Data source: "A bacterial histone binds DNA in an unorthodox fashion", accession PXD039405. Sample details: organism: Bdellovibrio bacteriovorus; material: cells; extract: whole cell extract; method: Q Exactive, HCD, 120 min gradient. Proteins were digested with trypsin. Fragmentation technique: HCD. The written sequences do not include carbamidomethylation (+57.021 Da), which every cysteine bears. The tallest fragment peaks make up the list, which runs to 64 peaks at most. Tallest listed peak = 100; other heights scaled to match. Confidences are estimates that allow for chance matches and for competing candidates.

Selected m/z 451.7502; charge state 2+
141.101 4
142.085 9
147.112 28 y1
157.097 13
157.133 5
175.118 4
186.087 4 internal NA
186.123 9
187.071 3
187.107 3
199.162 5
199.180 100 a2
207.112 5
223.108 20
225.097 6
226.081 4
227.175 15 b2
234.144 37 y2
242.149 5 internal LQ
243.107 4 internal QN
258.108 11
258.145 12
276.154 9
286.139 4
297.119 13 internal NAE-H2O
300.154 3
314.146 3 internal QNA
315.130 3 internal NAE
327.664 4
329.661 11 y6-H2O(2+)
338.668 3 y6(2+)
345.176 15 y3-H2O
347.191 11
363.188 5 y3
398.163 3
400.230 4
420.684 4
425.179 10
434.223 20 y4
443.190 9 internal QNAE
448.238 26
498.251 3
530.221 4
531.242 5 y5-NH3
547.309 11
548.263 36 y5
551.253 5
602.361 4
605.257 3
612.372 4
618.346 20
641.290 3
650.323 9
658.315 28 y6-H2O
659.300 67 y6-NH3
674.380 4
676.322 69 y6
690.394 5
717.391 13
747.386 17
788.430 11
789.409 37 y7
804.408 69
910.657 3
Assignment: LLQNAESK
Posterior probability: 99%
PTMs: none
Chemical formula: C38H67N11O14
Calculated monoisotopic mass: 901.4869 Da
Share of listed intensity explained: 58%
Bonds covered: 7 of 7
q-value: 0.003
Source protein: Uncharacterized protein (B9G79_15745, A0A1Z3NBU3)
Protein's organism: Bdellovibrio bacteriovorus
Measured neutral mass: 901.486 Da
Peptide ends: one end was not made by the enzyme
Order not shown by the fragments: none